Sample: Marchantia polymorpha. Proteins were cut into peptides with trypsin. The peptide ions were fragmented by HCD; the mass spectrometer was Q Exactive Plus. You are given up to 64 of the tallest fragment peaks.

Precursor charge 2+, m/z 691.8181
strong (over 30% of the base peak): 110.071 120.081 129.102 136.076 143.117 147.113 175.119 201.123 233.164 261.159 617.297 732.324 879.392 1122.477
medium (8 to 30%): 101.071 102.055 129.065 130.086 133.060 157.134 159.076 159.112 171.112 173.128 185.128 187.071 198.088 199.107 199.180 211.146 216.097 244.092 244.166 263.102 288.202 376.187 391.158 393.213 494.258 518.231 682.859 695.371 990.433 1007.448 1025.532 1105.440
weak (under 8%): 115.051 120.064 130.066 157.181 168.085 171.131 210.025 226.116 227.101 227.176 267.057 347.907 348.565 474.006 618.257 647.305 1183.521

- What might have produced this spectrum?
  LFDQFDVNNDR
Match probability: 99%

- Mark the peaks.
  101.071,immonium Q
120.081,immonium F
175.119,y1
216.097,int. DQ-CO
233.164,a2
244.092,int. DQ
261.159,b2
263.102,int. FD
376.187,b3
391.158,int. FDQ
518.231,y4
617.297,y5
732.324,y6
879.392,y7
990.433,y8-NH3
1007.448,y8
1105.440,y9-NH3
1122.477,y9

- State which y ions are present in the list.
  y1, y4, y5, y6, y7, y8 and y9.

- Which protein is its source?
  EF-hand domain-containing protein (AXG93_4491s1180, A0A176WQD5), residues 334 to 344.